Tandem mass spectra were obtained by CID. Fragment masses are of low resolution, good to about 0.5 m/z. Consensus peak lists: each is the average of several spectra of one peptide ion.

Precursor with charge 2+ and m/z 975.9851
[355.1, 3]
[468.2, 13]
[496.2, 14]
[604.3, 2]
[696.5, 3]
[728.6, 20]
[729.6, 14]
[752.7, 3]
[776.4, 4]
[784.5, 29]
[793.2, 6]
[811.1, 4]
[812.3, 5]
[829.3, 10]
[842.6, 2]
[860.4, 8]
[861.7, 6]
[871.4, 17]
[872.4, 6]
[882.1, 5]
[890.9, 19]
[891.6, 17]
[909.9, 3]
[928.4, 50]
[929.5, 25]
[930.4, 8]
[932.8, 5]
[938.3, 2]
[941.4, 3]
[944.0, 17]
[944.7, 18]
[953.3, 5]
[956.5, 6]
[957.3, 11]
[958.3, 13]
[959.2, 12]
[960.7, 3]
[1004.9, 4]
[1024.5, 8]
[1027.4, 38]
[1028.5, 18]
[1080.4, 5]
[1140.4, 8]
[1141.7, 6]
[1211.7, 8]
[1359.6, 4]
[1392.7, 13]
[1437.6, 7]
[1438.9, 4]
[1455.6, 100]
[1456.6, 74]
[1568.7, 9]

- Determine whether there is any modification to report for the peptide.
  Yes, as follows: oxidation on M7.

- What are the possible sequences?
  IGPDIPM[Oxidation]AIVGSPDYFSR (confidence 99%)

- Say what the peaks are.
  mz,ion
355.1,a4
468.2,a5
496.2,b5
728.6,y13^2
784.5,y6
842.6,y15^2
871.4,y7
872.4,y7 iso1
890.9,y16^2
928.4,y8
929.5,y8 iso1
1027.4,y9
1028.5,y9 iso1
1080.4,b11
1140.4,y10
1211.7,y11
1437.6,y13-18
1455.6,y13
1456.6,y13 iso1
1568.7,y14

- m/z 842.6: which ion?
  Peak at m/z 842.6, assigned y15^2: the last 15 residues (DIPMAIVGSPDYFSR), charge 2+.

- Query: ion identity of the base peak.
  Ion: y13. m/z: 1455.6. Corresponds to the last 13 residues (PMAIVGSPDYFSR), charge 1+.

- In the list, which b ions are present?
  b5 and b11.